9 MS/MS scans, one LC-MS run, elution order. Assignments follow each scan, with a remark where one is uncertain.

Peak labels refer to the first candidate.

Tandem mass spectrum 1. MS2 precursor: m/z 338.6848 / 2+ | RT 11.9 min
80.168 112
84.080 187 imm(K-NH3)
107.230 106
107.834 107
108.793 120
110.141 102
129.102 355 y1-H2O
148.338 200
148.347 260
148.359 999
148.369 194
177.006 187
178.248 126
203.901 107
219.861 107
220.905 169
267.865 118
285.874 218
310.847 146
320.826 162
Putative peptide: KTGDGAK
Match probability: 0.50
Other candidates: anything else 0.50

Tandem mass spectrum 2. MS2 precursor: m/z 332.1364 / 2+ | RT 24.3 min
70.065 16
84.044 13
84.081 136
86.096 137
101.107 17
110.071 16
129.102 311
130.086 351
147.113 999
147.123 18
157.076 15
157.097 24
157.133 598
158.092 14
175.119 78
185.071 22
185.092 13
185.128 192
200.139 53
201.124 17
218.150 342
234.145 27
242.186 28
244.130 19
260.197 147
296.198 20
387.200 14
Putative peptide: unassigned

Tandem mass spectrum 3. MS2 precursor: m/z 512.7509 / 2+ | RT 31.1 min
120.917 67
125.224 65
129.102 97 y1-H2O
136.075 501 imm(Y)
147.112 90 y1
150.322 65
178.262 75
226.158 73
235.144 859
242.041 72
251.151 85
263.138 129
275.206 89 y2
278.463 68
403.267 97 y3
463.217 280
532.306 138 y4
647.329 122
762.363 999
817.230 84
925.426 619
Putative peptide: EAYEEQKK
Match probability: 0.85
Other candidates: anything else 0.15

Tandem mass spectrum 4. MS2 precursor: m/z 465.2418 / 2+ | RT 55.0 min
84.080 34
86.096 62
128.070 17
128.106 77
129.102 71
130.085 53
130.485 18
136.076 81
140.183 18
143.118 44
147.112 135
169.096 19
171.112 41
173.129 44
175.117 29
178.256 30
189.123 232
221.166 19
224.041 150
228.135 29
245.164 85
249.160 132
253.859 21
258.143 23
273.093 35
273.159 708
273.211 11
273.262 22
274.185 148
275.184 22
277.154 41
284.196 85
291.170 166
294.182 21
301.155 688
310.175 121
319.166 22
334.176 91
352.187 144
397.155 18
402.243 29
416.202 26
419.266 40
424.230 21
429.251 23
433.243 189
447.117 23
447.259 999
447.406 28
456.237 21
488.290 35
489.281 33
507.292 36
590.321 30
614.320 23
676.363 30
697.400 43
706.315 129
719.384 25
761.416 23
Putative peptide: no peptide assigned

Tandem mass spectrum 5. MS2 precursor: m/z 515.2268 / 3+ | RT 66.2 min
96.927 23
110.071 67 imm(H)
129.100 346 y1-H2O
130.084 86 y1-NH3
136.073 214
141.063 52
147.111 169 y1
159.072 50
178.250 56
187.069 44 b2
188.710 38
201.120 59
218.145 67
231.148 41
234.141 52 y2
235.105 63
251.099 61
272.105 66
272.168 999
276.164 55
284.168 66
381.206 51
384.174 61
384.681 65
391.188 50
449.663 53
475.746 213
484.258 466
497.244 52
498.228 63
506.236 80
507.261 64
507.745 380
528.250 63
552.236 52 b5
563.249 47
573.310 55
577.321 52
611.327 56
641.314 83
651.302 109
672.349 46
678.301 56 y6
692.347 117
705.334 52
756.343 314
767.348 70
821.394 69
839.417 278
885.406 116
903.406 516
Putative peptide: GEHIDWQDDDVSK
Match probability: 0.80
Other candidates: anything else 0.20

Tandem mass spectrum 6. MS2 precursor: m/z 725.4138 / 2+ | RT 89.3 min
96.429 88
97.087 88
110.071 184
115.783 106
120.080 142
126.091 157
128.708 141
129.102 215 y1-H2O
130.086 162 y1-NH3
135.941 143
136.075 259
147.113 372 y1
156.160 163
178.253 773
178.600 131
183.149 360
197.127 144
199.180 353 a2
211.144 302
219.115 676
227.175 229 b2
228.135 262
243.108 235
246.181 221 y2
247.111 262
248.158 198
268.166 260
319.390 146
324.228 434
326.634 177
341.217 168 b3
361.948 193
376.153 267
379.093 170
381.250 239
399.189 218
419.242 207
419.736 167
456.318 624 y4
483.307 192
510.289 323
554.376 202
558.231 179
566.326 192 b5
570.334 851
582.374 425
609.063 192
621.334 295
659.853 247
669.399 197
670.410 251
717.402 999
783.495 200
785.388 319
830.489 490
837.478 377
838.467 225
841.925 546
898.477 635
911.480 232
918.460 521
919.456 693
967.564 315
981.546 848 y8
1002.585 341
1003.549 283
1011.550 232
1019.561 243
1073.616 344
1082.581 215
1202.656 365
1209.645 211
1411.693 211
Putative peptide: LLNQPNQWPLVK
Match probability: 0.90
Other candidates: none close
Probable co-eluting peptide: GRGVLVSLNDQISSGYYITK [z=3] - 248.158 is y2, 582.374 is b6, 669.399 is b7, 918.460 is y8, 1011.550 is b10

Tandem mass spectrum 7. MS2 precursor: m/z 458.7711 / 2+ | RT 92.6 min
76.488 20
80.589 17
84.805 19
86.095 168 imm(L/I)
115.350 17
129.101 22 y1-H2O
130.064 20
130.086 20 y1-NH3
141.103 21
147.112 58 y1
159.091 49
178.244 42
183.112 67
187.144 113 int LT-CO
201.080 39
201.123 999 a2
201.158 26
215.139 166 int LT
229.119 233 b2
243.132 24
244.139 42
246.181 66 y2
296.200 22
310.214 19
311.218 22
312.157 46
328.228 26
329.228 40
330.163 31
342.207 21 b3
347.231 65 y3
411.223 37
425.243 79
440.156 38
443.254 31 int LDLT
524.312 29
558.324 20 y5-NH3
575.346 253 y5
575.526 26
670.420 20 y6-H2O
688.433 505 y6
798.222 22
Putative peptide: DLLDLTVK
Match probability: 0.70
Other candidates: anything else 0.30

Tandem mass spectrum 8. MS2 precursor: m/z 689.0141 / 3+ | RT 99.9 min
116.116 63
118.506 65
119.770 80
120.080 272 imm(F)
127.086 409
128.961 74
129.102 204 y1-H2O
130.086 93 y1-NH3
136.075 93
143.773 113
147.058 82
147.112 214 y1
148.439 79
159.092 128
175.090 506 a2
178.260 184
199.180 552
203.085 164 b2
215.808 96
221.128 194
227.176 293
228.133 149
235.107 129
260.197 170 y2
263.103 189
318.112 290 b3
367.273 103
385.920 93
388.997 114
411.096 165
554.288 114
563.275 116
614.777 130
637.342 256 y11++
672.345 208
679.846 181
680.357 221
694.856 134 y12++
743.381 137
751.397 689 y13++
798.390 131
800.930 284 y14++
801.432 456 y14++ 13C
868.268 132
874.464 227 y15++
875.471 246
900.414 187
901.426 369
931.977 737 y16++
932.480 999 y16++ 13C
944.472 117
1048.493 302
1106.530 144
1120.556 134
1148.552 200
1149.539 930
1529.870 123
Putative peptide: AMDFVLDDRTDEGLNLLK
Match probability: 0.90
Other candidates: none close

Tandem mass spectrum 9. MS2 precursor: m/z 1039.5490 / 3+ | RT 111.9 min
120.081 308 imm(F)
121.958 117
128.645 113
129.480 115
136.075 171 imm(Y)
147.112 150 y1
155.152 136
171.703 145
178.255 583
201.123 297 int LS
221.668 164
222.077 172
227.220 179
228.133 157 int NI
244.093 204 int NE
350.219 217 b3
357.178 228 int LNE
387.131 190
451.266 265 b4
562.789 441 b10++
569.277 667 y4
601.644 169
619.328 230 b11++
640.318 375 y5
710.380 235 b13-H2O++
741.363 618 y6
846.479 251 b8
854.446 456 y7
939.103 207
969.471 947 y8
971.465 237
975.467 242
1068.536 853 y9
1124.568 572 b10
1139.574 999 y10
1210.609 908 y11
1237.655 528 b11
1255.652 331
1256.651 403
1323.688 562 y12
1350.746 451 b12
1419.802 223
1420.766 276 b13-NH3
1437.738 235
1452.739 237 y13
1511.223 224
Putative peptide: VLHTPNIAYDLLSLNELAAVDITAC[+71.0371]FTK
Match probability: 0.90
Other candidates: none close

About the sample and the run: The enzyme used for digestion was trypsin. Fragmentation was carried out by HCD.